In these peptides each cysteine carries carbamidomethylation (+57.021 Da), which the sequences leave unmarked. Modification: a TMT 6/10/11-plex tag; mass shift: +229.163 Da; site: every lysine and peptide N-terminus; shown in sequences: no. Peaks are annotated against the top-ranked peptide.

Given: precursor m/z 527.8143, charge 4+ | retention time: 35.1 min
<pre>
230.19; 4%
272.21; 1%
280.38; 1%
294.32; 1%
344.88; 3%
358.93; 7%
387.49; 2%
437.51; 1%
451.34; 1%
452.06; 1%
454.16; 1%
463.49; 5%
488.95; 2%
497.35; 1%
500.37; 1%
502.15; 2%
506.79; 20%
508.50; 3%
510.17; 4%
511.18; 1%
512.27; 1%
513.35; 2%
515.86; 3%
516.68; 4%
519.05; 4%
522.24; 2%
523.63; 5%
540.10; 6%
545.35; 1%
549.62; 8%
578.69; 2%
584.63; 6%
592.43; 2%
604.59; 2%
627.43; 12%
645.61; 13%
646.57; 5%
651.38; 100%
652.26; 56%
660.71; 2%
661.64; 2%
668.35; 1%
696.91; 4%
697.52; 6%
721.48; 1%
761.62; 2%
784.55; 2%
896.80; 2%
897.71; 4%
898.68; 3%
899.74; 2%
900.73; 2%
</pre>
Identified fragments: 358.93 b(2)++, 506.79 b(5)-H2O++ or b(7)+++, 515.86 b(5)++, 540.10 y(5)++, 604.59 y(6)++, 696.91 y(8)++, 761.62 y(9)++
Leading candidate: KEGQEKEESK (very strong)
Molecular formula: C80[13C]16H162N18[15N]4O29
Backbone bonds with an ion: 4 of 9
Source protein: 26S proteasome non-ATPase regulatory subunit 7 (PSMD7, P51665)
Observed mass: 2107.228 Da

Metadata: Source organism: Homo sapiens. Digestion was done with trypsin. How were the spectra acquired? On Orbitrap Fusion Lumos, using CID. The fragment scans are low resolution (about ±0.5 m/z).